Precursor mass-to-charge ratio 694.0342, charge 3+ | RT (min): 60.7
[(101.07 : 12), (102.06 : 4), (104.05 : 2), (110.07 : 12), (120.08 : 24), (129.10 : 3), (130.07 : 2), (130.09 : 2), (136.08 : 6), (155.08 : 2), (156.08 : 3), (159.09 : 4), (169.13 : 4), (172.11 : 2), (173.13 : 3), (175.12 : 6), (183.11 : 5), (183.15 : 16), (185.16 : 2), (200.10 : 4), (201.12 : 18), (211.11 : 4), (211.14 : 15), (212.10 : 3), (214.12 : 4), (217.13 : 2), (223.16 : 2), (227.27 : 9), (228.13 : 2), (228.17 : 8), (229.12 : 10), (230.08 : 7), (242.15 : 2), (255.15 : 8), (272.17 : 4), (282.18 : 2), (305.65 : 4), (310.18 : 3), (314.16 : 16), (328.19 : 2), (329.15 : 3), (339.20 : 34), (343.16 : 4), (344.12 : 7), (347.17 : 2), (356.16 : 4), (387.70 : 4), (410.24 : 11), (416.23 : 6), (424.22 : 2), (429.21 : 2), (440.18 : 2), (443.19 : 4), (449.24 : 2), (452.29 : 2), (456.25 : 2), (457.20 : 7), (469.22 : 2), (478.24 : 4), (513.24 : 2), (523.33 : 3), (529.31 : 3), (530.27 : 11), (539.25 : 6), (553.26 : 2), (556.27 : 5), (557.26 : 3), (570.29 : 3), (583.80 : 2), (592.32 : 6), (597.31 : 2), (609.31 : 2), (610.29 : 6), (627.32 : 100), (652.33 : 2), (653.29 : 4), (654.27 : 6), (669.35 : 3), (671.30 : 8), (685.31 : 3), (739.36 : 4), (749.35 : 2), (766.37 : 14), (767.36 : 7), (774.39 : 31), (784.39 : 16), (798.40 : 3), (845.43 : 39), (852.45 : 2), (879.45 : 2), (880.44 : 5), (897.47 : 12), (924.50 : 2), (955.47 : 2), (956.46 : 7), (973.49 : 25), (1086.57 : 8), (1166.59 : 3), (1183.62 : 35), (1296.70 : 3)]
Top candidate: EVVNDNILPLQAFPNGSPR
Estimated probability: 99%
Elemental formula: C92H146N26O29
Calculated mass: 2079.0749 Da
Cleavages seen: 15 of 18
Measured neutral mass: 2079.081 Da
Residues whose order the peaks leave open: E1-V2, N4-D5, G16-S17
Assigned peaks:
175.12  y1
272.17  y2
416.23  y4
530.27  y5
627.32  y6
314.16  y6²⁺
774.39  y7
387.70  y7²⁺
845.43  y8
973.49  y9
1086.57  y10
1183.62  y11
592.32  y11²⁺
1296.70  y12
229.12  b2
328.19  b3
557.26  b5
671.30  b6
784.39  b7
897.47  b8
255.15  y2-NH3
200.10  y4-NH3²⁺
513.24  y5-NH3
609.31  y6-H2O
610.29  y6-NH3
305.65  y6-NH3²⁺
955.47  y9-H2O
956.46  y9-NH3
478.24  y9-H2O²⁺
1166.59  y11-NH3
583.80  y11-NH3²⁺
211.11  b2-H2O
310.18  b3-H2O
424.22  b4-H2O
539.25  b5-H2O
653.29  b6-H2O
654.27  b6-NH3
766.37  b7-H2O
767.36  b7-NH3
879.45  b8-H2O
880.44  b8-NH3
102.06  a1
201.12  a2
183.15  int. LP-CO
211.14  int. LP
212.10  int. PN
214.12  int. VN
228.13  int. NI
230.08  int. ND
242.15  int. LQ
329.15  int. VND
339.20  int. PLQ
343.16  int. DNI
344.12  int. NDN
347.17  int. QAF
356.16  int. PNGS
410.24  int. PLQA
443.19  int. VNDN
452.29  int. LPLQ
456.25  int. DNIL
457.20  int. NDNI
101.07  immonium Q
120.08  immonium F

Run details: Peptides were generated by digestion with trypsin. Fragmentation | HCD.